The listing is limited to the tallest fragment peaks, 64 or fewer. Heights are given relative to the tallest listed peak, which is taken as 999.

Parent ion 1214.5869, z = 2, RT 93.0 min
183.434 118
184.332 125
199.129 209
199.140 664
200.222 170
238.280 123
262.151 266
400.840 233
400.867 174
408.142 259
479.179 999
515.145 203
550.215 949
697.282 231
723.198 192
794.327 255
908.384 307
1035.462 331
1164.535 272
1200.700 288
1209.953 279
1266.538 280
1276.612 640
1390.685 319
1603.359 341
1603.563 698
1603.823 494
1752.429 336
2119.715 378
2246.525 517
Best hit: [Acetyl]-SDYAAFQTLLLQLQSSDNESR
Match confidence: very likely
Mods: acetylation on the N-terminus; Theoretical neutral mass: 2427.1554 Da; Explained intensity: 44%; Species: Schistosoma mansoni; Observed mass: 2427.159 Da
Peak assignments:
- 262.151: y2
- 794.327: y7
- 1035.462: y9
- 1276.612: y11
- 1603.823: y14
- 408.142: b3
- 479.179: b4
- 550.215: b5
- 697.282: b6
- 908.384: b8-H2O

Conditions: Taxonomy: Schistosoma mansoni. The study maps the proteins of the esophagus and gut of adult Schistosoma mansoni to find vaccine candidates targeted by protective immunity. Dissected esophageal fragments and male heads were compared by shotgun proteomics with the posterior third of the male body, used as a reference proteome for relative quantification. Conditions of this sample: material: esophageal fragment; time: adult, 45 days after mouse infection. Proteolytic enzyme: trypsin.